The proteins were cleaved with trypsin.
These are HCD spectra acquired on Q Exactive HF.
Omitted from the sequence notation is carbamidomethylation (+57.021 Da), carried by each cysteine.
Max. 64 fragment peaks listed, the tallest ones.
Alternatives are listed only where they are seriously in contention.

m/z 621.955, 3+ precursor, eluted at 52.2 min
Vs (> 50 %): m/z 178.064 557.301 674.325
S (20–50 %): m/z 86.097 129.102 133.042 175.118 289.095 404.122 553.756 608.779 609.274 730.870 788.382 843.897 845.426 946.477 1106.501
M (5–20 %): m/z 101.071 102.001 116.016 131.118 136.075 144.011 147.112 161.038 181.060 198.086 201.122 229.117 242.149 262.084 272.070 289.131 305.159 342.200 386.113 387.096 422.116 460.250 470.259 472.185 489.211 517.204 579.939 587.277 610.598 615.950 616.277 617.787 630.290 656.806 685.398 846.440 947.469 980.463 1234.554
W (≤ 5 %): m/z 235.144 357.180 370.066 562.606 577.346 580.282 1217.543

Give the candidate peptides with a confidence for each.
CQDILQCTCKPGLDR, 0.99

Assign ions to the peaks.
86.097 [L/I immonium]; 101.071 [Q immonium]; 133.042 [a1+]; 175.118 [y1+]; 201.122 [internal-DI-CO]; 229.117 [internal-DI]; 242.149 [internal-LQ]; 262.084 [internal-CT]; 272.070 [b2-NH3+]; 289.095 [b2+]; 289.131 [internal-CK]; 342.200 [internal-DIL]; 386.113 [b3-H2O+]; 387.096 [b3-NH3+]; 404.122 [b3+]; 422.116 [internal-CTC]; 460.250 [y4+]; 470.259 [internal-QDIL]; 489.211 [a4+]; 517.204 [b4+]; 553.756 [y9++]; 557.301 [y5+]; 608.779 [y10-H2O++]; 609.274 [y10-NH3++]; 615.950 [precursor-H2O+++]; 616.277 [precursor-NH3+++]; 617.787 [y10++]; 630.290 [b5+]; 674.325 [y11++]; 685.398 [y6+]; 730.870 [y12++]; 788.382 [y13++]; 843.897 [y14-NH3++]; 845.426 [y7+]; 946.477 [y8+]; 1106.501 [y9+]; 1217.543 [y10-NH3+]; 1234.554 [y10+]